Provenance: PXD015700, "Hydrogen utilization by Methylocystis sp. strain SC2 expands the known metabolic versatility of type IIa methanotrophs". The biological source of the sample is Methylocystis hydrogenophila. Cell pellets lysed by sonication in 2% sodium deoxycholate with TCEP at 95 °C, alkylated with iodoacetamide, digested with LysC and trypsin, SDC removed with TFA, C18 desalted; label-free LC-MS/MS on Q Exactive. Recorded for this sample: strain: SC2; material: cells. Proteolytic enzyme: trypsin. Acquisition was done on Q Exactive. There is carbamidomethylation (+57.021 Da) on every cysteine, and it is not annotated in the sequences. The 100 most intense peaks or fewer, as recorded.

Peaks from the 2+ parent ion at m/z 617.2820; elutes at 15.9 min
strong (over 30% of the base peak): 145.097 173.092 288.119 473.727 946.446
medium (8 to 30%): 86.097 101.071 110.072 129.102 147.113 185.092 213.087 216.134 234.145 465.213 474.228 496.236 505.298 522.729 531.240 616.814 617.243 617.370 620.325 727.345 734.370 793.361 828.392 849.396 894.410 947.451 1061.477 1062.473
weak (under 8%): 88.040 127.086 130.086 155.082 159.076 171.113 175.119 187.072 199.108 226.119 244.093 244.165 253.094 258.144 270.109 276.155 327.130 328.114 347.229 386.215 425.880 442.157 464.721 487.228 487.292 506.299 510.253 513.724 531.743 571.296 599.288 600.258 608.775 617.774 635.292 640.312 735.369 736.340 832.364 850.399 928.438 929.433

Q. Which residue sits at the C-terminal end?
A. Lysine (K)

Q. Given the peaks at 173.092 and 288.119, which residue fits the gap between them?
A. The peaks are 115.027 apart, matching aspartate (D) with residue mass 115.027.

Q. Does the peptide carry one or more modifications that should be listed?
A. No reportable modification.

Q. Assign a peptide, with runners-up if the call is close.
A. TADPDNDGTLSK
Probability: 99%
Competing matches: n/a

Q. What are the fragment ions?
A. 473.727 y9++, 946.446 y9, 145.097 a2, 173.092 b2, 288.119 b3, 505.298 y5, 1061.477 y10, 947.451 y9 isotope, 474.228 y9++ isotope, 86.097 L/I immonium, 620.325 y6, 849.396 y8, 129.102 y1-H2O, 147.113 y1, 531.240 y10++, 734.370 y7, 234.145 y2, 185.092 int. DP-CO, 213.087 int. DP, 465.213 y9-NH3++, 522.729 y10-NH3++, 216.134 y2-H2O, 1062.473 y10 isotope, 531.743 y10++ isotope, 130.086 y1-NH3, 735.369 y7 isotope, 328.114 int. DPD, 187.072 int. AD, 442.157 int. DPDN, 464.721 y9-H2O++, 928.438 y9-H2O, 608.775 precursor-NH3++, 347.229 y3, 159.076 int. GT, 270.109 b3-H2O, 929.433 y9-H2O isotope, 155.082 b2-H2O, 506.299 y5 isotope, 327.130 int. PDN, 487.292 y5-H2O, 832.364 y8-NH3, 850.399 y8 isotope, 88.040 D immonium

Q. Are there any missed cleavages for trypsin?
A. None were missed.

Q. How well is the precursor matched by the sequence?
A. The calculated value is m/z 617.2833, and the resulting error is -2.1 ppm.